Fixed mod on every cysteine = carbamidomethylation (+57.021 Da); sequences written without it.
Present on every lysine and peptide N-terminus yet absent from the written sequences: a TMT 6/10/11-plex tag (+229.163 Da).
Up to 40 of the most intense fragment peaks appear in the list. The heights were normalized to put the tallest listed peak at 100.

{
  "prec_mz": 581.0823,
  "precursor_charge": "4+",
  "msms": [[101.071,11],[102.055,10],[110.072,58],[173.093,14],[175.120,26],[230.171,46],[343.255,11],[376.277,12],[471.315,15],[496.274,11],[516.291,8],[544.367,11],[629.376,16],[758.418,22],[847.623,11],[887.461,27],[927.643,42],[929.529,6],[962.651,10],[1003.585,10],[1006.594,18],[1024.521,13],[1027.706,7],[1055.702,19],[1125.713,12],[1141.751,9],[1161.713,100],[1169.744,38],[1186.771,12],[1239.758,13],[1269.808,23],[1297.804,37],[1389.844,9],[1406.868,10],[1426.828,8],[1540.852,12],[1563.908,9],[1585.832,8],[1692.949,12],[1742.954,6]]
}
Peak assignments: 175.120 y1, 516.291 y4, 629.376 y5, 758.418 y6, 887.461 y7, 1024.521 y8, 343.255 b1, 471.315 b2, 927.643 b4, 1055.702 b5, 1169.744 b6, 1297.804 b7, 1563.908 b9, 1692.949 b10, 1027.706 a5, 1141.751 a6, 1269.808 a7, 101.071 imm Q, 102.055 imm E, 110.072 imm H, 230.171 tag ion
Plausible peptides:
1. LQVKQNQHEELQNVR (firm, 99%)
PTMs: only the fixed ones
Theoretical neutral mass: 2320.3017 Da
Error: -0.7 ppm
Protein: Atlastin-2 (ATL2, Q8NHH9)
Residues: 267-281
Taxon: Homo sapiens
Order taken from the database: V3-K4, Q12-V14

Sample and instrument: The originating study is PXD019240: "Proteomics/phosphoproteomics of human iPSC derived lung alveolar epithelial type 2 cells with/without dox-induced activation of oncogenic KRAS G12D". Species sampled: Homo sapiens. The sample: strain: iPSC line with NKX2-1 GFP and SFTPC tdTomato reporters; material: iPSC-derived alveolar epithelial type 2 cells; genotype: doxycycline-inducible KRAS G12D in AAVS1; extract: whole proteome; tmt mix: doxycycline vs vehicle. The proteins underwent trypsin digestion. Analysis was carried out on Q Exactive HF-X. Fragment peaks have been charge-reduced to 1+ wherever their charge could be determined.